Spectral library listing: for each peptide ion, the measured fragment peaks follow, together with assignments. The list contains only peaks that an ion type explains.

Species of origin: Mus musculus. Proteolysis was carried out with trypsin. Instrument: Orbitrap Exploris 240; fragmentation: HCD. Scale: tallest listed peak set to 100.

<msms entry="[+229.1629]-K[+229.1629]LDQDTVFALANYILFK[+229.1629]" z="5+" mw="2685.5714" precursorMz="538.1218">
<mass_to_charge>120.081 136.076 185.128 186.087 219.112 230.170 299.171 350.759 376.276 408.273 472.303 523.345 529.816 571.334 580.340 620.869 621.371 629.874 636.428 703.408 738.926 749.512 795.468 830.986</mass_to_charge>
<relInt>79.6 85.1 10.2 9.4 6.7 17.3 7.8 7.1 50.2 37.6 25.5 100.0 88.6 57.4 83.0 19.3 22.9 82.1 96.1 67.5 71.6 21.6 22.3 9.4</relInt>
<label>"immonium F" "immonium Y" "internal AL" "internal AN" "internal FA" "intact tag" "internal LAN" "b2^2" "y1" "b3^2" "b4^2" "y2" "b5^2" "b6-H2O^2" "b6^2" "b7-H2O^2" "b7-H2O^2 isotope" "b7^2" "y3" "b8^2" "b9^2" "y4" "b10^2" "b11^2"</label>
</msms>
Posterior probability: 99%